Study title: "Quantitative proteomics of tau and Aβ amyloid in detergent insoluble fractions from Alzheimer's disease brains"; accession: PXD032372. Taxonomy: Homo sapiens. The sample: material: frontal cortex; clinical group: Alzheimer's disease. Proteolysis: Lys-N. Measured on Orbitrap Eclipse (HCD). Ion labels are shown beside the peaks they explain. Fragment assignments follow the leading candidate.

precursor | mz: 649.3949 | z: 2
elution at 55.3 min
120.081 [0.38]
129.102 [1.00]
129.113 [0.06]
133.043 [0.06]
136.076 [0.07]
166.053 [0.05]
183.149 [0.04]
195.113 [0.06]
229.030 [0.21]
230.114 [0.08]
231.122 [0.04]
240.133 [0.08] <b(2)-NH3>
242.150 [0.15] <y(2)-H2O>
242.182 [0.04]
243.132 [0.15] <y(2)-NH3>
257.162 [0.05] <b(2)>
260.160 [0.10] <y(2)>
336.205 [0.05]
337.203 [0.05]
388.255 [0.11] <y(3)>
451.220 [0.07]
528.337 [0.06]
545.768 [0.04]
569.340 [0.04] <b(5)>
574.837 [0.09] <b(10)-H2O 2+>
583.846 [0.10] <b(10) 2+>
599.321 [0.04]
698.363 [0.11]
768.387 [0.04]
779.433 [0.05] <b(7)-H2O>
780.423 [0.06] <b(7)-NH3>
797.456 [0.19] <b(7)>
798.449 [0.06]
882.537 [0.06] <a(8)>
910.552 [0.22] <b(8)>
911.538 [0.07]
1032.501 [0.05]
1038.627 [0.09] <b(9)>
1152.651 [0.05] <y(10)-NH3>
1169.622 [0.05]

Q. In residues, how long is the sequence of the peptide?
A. Length: 11 residues.

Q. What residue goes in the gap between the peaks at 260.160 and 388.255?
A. The separation is 128.095, consistent with lysine (K) at residue mass 128.095.

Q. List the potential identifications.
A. KQQALEVIKQL
Certainty: 99%

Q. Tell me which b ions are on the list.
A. b2, b5, b7, b8, b9 and b10.

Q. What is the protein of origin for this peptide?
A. Ribosome maturation protein SBDS (SBDS, Q9Y3A5), residues 151 to 161.

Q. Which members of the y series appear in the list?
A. y2 and y3.